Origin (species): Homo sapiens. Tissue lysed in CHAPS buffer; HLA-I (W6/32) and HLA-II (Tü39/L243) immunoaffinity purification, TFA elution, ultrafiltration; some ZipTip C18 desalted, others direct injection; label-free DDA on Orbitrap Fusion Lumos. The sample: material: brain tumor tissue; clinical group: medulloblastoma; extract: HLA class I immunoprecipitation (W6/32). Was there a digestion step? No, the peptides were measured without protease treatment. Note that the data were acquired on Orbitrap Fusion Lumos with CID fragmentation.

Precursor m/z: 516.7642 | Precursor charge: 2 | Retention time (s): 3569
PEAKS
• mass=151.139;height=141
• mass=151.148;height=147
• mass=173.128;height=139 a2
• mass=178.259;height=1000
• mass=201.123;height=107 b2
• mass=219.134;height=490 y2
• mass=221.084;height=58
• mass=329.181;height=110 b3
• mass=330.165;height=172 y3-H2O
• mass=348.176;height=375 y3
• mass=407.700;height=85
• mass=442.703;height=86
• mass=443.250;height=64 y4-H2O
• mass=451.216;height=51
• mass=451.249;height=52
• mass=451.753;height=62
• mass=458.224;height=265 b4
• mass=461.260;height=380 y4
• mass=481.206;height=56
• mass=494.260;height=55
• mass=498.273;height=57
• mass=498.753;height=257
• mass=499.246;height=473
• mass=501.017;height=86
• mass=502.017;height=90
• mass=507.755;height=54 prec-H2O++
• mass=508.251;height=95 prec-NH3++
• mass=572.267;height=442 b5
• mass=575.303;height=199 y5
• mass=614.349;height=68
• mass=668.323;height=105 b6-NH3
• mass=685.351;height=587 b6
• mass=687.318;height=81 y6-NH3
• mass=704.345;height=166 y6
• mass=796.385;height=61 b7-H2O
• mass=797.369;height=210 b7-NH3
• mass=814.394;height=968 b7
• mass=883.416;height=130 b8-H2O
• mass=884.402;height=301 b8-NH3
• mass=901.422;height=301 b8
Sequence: SLQENLESL
Probability correct: 99%
Lower-ranked matches: none found
PTMs: none | Calculated mass: 1031.5135 Da | Precursor error: +0.3 ppm | Backbone bonds with an ion: 7 of 8 | Precursor neutral mass: 1031.514 Da | Residues the ladder does not order: S1-L2